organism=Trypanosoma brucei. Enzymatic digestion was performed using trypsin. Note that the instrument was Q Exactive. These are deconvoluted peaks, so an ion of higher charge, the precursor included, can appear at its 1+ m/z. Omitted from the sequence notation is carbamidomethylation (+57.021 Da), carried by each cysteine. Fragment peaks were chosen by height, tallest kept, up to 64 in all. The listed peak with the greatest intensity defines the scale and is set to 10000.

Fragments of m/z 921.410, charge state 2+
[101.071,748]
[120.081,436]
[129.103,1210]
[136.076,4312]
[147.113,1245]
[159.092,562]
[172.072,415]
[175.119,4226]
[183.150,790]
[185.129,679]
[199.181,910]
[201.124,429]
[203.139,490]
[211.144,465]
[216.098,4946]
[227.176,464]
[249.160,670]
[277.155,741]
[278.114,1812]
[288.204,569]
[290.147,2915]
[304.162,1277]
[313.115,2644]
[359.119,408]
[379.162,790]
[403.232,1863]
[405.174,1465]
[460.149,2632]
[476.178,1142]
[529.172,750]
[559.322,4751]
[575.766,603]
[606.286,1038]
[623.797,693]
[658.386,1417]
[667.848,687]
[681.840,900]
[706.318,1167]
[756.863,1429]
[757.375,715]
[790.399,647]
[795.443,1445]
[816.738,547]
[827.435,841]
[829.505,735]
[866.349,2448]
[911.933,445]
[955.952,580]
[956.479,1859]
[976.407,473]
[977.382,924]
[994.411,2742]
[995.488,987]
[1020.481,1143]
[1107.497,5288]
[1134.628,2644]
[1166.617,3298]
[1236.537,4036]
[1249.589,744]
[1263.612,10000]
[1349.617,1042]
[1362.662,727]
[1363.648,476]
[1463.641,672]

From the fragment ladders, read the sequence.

At charge 2+, a precursor m/z of 921.410 gives a neutral mass of 1840.805 Da.

y ladder (C-terminus first), start = water + proton (19.018):
y1 175.119: +156.101 = R
y2 290.147: +115.028 = D
y3 405.174: +115.027 = D
y(n) 706.318: +301.144 = a gap that this step does not resolve
y(n) 866.349: +160.031 = C(+57.02)
y(n) 994.411: +128.062 = Q
y(n) 1107.497: +113.086 = L/I
y(n) 1236.537: +129.040 = E
y(n) 1349.617: +113.080 = L/I
From the end of the y ladder to the whole peptide (MH+): 492.20 = a gap that this step does not resolve

Start at 1.007 (a proton) and follow the b series from the N-terminus:
b2 216.098: +215.091 = a gap (could be N + T, or Q + S, in either order)
b3 379.162: +163.064 = Y
b5 606.286: +227.124 = a gap (could be A + R, or L/I + N, or Q + V, in either order)

Joining the ladders at b 379.162 and y 1349.617: 114.04 = N

Combined: (215.091 Da)YNLELQC(301.144 Da)DDR. These steps give only the mass of each gap. L is written for L/I.

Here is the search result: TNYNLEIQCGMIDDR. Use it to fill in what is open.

- TN: calculated 215.091, observed 215.091
- GMI: calculated 301.146, observed 301.144
The whole peptide comes to 1840.808 Da, against 1840.805 measured.

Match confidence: 99%
Annotated peaks:
m/z 175.12: y1
m/z 290.15: y2
m/z 405.17: y3
m/z 706.32: y6
m/z 866.35: y7
m/z 994.41: y8
m/z 1107.50: y9
m/z 1236.54: y10
m/z 1349.62: y11
m/z 216.10: b2
m/z 379.16: b3
m/z 606.29: b5
m/z 976.41: y8-H2O
m/z 977.38: y8-NH3
m/z 476.18: b4-NH3
m/z 101.07: immonium Q
m/z 136.08: immonium Y